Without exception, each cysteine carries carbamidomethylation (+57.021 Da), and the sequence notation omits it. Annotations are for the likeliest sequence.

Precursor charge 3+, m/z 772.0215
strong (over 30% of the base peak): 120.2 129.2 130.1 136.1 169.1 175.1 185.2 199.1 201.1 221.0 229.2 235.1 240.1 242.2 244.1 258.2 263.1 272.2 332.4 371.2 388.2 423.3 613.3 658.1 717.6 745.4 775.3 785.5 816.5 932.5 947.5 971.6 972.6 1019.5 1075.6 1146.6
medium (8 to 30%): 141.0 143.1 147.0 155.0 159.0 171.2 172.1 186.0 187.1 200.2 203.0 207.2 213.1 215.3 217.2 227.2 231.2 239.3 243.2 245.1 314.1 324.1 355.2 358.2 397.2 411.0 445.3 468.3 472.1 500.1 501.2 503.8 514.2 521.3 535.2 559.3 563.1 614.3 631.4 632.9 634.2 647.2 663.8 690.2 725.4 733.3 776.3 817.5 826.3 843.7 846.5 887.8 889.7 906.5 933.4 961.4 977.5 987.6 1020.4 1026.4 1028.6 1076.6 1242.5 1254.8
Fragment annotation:
120.2 → immonium F
136.1 → immonium Y
175.1 → y1
388.2 → b6++
500.1 → b4
514.2 → y13+++
613.3 → y4
614.3 → y4 isotope
647.2 → b5
775.3 → b6
776.3 → b6 isotope
785.5 → y6
906.5 → b7
932.5 → y7
933.4 → y7 isotope
977.5 → b8
1019.5 → y8
1020.4 → y8 isotope
Best candidate: HNTFFQMAGNFSFGDYFKR, probability 99%
Mods: none | Formula: C108H144N28O28S | Monoisotopic mass: 2313.0426 Da | Precursor error: +0.0 ppm | Organism: Mycolicibacterium smegmatis | Observed mass: 2313.043 Da | Residues the ladder does not order: H1-F4, G9-F11, G14-D15, Y16-K18

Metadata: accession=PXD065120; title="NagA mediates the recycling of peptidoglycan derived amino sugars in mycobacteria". This sample is of Mycolicibacterium smegmatis origin. Sample conditions: material: whole cells; medium: Middlebrook 7H9; time: mid-exponential phase (OD600 0.8); genotype: nagA deletion mutant. Cleaved with trypsin. Spectrometer: Orbitrap Fusion. Expect fragment mass errors of up to 0.5 m/z.